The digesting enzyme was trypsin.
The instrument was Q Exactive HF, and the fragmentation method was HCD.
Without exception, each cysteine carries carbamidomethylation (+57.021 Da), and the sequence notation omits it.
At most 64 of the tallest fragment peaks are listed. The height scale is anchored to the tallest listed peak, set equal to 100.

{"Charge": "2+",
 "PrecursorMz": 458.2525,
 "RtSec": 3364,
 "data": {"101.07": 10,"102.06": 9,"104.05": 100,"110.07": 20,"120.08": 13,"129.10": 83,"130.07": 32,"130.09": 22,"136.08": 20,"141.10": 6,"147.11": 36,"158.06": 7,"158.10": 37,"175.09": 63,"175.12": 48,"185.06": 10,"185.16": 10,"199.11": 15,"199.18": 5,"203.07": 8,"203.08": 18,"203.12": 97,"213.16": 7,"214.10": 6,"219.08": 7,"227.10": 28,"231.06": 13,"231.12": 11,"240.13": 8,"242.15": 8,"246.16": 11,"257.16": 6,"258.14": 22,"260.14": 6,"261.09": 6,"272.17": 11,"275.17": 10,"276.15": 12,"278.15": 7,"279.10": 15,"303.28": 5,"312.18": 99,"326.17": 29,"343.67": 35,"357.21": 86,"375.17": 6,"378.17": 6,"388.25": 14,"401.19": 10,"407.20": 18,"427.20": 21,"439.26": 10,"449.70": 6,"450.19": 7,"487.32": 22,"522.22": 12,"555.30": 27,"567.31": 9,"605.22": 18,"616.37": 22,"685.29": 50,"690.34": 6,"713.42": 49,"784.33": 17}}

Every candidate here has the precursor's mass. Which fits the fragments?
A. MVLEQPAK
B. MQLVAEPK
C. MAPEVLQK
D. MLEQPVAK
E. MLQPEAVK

Choose C, MAPEVLQK.

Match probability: 0.99
Interpreted peaks:
mz,ion
101.07,imm Q
102.06,imm E
104.05,imm M
129.10,y_1-H2O+
130.09,y_1-NH3+
147.11,y_1+
175.09,a_2+
203.08,b_2+
257.16,y_2-H2O+
258.14,y_2-NH3+
275.17,y_2+
326.17,internal PEV
357.21,y_6++
388.25,y_3+
439.26,internal PEVL
487.32,y_4+
567.31,internal PEVLQ
616.37,y_5+
713.42,y_6+